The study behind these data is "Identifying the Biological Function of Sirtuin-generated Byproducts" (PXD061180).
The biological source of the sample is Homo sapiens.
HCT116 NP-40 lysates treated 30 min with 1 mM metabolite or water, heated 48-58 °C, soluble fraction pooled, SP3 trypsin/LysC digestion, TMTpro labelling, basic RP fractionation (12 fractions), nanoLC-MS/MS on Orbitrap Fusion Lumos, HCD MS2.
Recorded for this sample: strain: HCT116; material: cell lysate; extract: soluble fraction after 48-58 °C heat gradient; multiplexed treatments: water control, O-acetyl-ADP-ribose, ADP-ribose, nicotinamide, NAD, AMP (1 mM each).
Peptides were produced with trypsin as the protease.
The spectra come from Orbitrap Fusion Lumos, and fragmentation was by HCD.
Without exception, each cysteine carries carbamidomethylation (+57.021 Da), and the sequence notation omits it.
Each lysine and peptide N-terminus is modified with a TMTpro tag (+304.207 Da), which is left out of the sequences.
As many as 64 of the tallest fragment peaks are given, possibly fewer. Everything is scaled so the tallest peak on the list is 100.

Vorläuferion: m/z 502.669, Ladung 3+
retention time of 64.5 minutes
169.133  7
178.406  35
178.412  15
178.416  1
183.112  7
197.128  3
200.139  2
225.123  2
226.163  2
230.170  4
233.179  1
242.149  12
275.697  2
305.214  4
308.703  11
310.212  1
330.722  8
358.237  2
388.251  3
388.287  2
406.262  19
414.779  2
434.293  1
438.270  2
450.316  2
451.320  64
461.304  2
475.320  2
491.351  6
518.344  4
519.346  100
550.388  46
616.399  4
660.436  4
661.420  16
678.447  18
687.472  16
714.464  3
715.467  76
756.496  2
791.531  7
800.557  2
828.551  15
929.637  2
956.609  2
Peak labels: [(451.320, "y1+"), (226.163, "y1++"), (550.388, "y2+"), (275.697, "y2++"), (678.447, "y3+"), (791.531, "y4+"), (406.262, "b1+"), (519.346, "b2+"), (616.399, "b3+"), (715.467, "b4+"), (828.551, "b5+"), (956.609, "b6+"), (434.293, "y1-NH3+"), (660.436, "y3-H2O+"), (661.420, "y3-NH3+"), (491.351, "a2+"), (687.472, "a4+"), (800.557, "a5+"), (169.133, "internal-PV-CO"), (197.128, "internal-PV"), (242.149, "internal-LQ"), (310.212, "internal-IPV"), (438.270, "internal-PVLQ"), (305.214, "intact tag")]
Likeliest peptide: TIPVLQVK
Conf.: 99%
PTMs: only the fixed ones; Chemical formula: C58[13C]14H126N12[15N]4O17; Explained intensity: 79%; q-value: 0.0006; From protein: KN motif and ankyrin repeat domain-containing protein 1 (KANK1, Q14678); Location: 283-290; Organism: Homo sapiens; Neutral mass: 1504.985 Da